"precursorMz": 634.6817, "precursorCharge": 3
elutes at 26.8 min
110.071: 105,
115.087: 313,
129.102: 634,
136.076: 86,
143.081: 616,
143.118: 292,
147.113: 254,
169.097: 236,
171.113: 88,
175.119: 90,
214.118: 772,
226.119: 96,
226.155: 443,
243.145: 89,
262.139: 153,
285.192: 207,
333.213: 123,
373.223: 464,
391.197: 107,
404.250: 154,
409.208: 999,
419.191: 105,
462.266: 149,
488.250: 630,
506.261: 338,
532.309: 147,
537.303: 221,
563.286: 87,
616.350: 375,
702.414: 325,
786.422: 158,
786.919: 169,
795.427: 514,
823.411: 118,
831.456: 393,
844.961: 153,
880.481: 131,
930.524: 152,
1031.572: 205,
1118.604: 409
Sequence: AAAVGTANKSTVEGIQASVK (0.99)
Modifications: none
Monoisotopic mass: 1901.0218 Da
Explained intensity: 55%
From protein: Vinculin (VCL, P18206)
Taxon: Homo sapiens
Measured neutral mass: 1901.023 Da
Order taken from the database: G5-K9, G14-I15, S18-V19
Peak assignments: 214.12 = b3+ | 129.10 = y1-H2O+ | 143.08 = b2+ | 795.43 = y16++ | 1118.60 = y11+ | 831.46 = y8+ | 702.41 = y7+ | 115.09 = a2+ | 143.12 = int(AV-CO) | 147.11 = y1+ | 1031.57 = y10+ | 786.92 = y16-NH3++ | 786.42 = y16-H2O++ | 404.25 = y4+ | 844.96 = y17++ | 930.52 = y9+ | 532.31 = y5+ | 880.48 = y18++ | 333.21 = y3+ | 243.15 = int(NK) | 171.11 = int(AV)

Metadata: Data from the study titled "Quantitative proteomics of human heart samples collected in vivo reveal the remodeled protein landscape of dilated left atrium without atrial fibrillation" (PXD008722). Sample source (organism): Homo sapiens. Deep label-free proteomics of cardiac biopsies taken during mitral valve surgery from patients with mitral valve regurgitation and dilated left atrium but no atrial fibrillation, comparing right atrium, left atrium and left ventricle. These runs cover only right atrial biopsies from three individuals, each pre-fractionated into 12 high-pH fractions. The digest was prepared with trypsin. Spectra were acquired by HCD fragmentation; the instrument was Q Exactive.